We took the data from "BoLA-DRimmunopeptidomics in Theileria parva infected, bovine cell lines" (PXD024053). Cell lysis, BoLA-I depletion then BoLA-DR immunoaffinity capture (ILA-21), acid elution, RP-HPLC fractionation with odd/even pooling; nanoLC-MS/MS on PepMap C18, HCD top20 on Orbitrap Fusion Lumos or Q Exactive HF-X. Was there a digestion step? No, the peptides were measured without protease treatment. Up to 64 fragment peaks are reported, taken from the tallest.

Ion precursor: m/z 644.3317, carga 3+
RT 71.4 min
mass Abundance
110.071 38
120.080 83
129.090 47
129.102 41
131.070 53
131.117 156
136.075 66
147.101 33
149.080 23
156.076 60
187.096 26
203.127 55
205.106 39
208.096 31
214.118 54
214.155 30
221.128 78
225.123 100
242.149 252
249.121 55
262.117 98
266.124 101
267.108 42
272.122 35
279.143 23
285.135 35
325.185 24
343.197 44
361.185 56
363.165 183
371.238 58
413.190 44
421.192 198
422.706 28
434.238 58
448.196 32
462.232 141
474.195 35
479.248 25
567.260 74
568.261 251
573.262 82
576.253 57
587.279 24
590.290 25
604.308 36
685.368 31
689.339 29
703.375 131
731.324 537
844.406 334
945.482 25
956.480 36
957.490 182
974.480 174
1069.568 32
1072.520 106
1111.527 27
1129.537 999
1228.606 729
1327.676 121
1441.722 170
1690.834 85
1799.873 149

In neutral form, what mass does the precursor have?
Multiplying (m/z − 1.00728) by 3 gives a neutral mass of 1929.973 Da.

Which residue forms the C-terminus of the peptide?
H, that is, histidine.

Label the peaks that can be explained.
156.076: y1 +H, 421.192: y3 +HQ, 568.261: y4 +F, 731.324: y5 +Y, 844.406: y6 +L, 422.706: y6^2, 957.490: y7 +L, 479.248: y7^2, 1072.520: y8 +D, 1129.537: y9 +G, 1228.606: y10 +V, 1327.676: y11 +V, 1441.722: y12 +N, 242.149: b2 +IQ, 343.197: b3 +T, 604.308: b5 +FN, 703.375: b6 +V, 266.124: y2-H2O, 267.108: y2-NH3, 1111.527: y9-H2O, 1799.873: y15-H2O, 225.123: b2-NH3, 325.185: b3-H2O, 587.279: b5-NH3, 685.368: b6-H2O, 956.480: b9-H2O, 1069.568: b10-H2O, 214.155: a2, 214.118: int(NV), 221.128: int(TF-CO), 249.121: int(TF), 262.117: int(FN), 272.122: int(VGD), 285.135: int(FH), 361.185: int(FNV), 363.165: int(TFN), 413.190: int(FHQ), 448.196: int(YFH), 462.232: int(TFNV), 576.253: int(YFHQ), 110.071: H immonium, 120.080: F immonium, 136.075: Y immonium

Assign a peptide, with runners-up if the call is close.
IQTFNVVGDLLYFHQH
Probability correct: 99%
Also possible: n/a